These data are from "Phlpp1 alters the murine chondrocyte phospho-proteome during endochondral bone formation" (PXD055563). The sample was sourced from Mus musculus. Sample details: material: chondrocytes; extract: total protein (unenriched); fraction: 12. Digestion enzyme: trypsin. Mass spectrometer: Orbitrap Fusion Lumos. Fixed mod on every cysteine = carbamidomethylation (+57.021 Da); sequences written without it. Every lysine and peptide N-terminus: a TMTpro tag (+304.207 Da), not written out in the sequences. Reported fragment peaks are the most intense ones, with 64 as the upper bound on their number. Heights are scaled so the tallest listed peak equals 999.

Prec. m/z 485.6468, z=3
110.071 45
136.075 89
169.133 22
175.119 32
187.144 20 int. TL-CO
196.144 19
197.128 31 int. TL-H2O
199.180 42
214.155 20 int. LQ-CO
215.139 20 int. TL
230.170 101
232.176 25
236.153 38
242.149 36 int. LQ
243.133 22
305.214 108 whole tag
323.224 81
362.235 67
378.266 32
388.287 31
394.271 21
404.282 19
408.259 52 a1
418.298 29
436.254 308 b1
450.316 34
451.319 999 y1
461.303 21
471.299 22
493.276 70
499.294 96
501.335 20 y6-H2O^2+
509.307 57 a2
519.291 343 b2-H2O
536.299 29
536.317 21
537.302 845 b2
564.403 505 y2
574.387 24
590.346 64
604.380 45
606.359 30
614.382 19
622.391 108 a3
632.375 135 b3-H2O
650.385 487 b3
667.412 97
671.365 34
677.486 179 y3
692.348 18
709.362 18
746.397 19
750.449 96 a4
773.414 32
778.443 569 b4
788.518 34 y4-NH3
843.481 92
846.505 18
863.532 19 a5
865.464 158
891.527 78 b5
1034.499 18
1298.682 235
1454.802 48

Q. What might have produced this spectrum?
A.
* MTLQLIK (0.99)